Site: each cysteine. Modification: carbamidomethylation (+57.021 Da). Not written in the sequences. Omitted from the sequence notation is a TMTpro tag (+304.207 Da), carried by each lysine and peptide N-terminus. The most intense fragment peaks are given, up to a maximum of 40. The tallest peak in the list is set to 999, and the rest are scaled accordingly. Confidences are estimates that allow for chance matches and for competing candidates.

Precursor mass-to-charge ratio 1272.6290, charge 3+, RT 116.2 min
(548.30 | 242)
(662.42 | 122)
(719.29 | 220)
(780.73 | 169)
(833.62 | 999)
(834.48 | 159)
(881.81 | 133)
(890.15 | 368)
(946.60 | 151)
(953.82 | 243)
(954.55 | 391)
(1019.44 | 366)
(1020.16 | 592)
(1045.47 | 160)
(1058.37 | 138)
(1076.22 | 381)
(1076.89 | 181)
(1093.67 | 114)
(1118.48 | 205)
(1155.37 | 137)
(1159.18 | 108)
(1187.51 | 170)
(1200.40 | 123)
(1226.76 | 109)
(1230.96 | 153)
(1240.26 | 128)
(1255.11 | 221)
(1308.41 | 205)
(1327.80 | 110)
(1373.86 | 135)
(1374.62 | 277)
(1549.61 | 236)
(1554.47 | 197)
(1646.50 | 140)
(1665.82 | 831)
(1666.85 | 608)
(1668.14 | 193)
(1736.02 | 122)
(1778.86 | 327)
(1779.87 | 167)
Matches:
#1 EGDIPEIEWWDSYIIPN[Deamidated]GFDLTEENPK	75%
Observed mass: 3814.865 Da
Fragment ions: 548.30: y2 | 662.42: y3 | 719.29: b4 | 833.62: y12++ | 890.15: y13++ | 946.60: y14++ | 953.82: b13-H2O++ | 1019.44: b14++ | 1058.37: b7 | 1076.22: b15++ | 1187.51: b8 | 1549.61: y23++ | 1665.82: y12 | 1666.85: y12 isotope | 1778.86: y13 | 1779.87: y13 isotope

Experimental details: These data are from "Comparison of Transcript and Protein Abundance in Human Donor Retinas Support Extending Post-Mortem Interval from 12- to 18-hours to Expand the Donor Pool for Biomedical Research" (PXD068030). This sample is of Homo sapiens origin. The study tested whether extending the post-mortem interval from 12 to 18 hours changes transcript and protein abundance in human donor retinas. Paired eyes from 7 donors were used: the right eye retina was preserved at 12 hours and the left eye at 18 hours. Proteins were measured by TMTpro 16-plex quantitative proteomics, with all samples in one multiplex split into high-pH fractions. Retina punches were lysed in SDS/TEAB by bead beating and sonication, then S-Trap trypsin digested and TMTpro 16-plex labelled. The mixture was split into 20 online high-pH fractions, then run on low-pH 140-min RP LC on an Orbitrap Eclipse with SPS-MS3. Recorded for this sample: material: retina (macular punch inferior to fovea); mixed in multiplex: post-mortem interval 12 h and 18 h, 7 donors; fraction: high pH fraction 25% acetonitrile. Proteins were cut into peptides with trypsin. How were the spectra acquired? On Orbitrap Eclipse, using CID. Fragment m/z values are accurate only to about 0.5.